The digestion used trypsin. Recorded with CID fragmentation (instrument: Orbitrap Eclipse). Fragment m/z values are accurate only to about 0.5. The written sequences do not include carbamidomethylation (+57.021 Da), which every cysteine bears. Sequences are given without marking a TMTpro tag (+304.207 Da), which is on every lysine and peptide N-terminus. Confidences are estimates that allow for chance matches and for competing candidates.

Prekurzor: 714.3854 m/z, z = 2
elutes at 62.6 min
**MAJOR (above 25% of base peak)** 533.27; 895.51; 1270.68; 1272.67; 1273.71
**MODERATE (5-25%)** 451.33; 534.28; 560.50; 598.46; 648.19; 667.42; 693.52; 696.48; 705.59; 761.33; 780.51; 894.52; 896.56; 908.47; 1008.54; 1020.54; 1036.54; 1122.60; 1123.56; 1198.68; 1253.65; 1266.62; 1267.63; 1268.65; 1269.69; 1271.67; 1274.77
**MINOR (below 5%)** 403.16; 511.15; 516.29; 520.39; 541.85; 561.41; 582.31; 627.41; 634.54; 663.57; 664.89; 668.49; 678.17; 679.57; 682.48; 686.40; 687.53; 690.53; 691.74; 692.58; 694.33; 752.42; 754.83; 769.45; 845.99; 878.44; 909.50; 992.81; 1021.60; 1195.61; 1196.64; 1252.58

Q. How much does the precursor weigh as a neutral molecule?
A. That works out to 1426.756 Da: (m/z − 1.00728) × 2.

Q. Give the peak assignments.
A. 403.16 is y3-NH3; 516.29 is y4-NH3; 520.39 is b2; 533.27 is y4; 534.28 is y4 isotope; 648.19 is y5; 667.42 is b3; 668.49 is b3 isotope; 705.59 is p-H2O^2; 752.42 is a4; 761.33 is y6; 780.51 is b4; 878.44 is b5-NH3; 895.51 is b5; 896.56 is b5 isotope; 908.47 is y7; 909.50 is y7 isotope; 1008.54 is b6; 1036.54 is y8; 1122.60 is b7; 1123.56 is b7 isotope; 1253.65 is b8

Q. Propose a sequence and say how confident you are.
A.
1) SQFLDLNMR, 0.99

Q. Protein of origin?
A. Guanine nucleotide-binding protein G(t) subunit alpha-2 (GNAT2, P19087), residues 305 to 313.

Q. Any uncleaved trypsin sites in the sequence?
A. Zero.

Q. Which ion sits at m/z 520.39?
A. For m/z 520.39, the assignment is b2: the first 2 residues (SQ), charge 1+.

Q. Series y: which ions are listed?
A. y4, y5, y6, y7 and y8.